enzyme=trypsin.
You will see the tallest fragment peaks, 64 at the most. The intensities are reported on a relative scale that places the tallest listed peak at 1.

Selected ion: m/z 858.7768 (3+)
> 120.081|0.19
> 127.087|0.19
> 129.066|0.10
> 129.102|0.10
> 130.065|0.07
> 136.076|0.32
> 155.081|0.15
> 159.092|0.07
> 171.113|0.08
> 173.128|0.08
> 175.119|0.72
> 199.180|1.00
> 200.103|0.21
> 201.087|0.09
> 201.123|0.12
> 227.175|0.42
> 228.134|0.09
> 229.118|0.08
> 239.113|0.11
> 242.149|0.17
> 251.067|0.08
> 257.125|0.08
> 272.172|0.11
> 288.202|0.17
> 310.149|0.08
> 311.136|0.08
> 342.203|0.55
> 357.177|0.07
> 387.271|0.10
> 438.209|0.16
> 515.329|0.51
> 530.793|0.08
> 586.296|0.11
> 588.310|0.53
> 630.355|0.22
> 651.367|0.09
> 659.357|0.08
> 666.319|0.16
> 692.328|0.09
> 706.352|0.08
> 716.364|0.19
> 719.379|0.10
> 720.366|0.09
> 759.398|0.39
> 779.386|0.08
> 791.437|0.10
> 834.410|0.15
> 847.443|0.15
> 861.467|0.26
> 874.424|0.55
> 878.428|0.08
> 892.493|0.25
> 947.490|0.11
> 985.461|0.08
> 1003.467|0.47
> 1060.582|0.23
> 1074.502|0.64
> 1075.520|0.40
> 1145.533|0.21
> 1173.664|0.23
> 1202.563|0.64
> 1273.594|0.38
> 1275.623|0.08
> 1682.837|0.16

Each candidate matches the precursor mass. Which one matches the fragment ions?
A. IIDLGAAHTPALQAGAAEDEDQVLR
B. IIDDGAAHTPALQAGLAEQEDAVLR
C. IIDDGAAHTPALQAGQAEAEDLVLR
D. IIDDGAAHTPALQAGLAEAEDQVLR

Candidate A. A count of matched b and y ions gives 21 for A, 7 for B, 7 for C and 10 for D.

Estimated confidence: very strong, 99%
What each peak is:
- 199.180: a2
- 175.119: y1
- 1074.502: y9
- 1202.563: y11
- 874.424: y7
- 342.203: b3
- 515.329: y4
- 1003.467: y8
- 227.175: b2
- 759.398: y6
- 1273.594: y12
- 892.493: b9
- 1173.664: b12
- 1060.582: b11
- 630.355: y5
- 200.103: internal QA
- 1145.533: y10
- 288.202: y2
- 242.149: internal LQ
- 1682.837: y16
- 201.123: internal ID-CO
- 239.113: internal HT
- 791.437: b8
- 387.271: y3
- 129.066: internal GA
- 201.087: internal AE
- 692.328: y13-H2O++
- 651.367: b13++
- 228.134: internal QV
- 985.461: y8-H2O
- 257.125: internal QAG
- 530.793: b11++
- 310.149: internal AHT
- 229.118: internal ID
- 171.113: internal LG
- 357.177: internal DLGA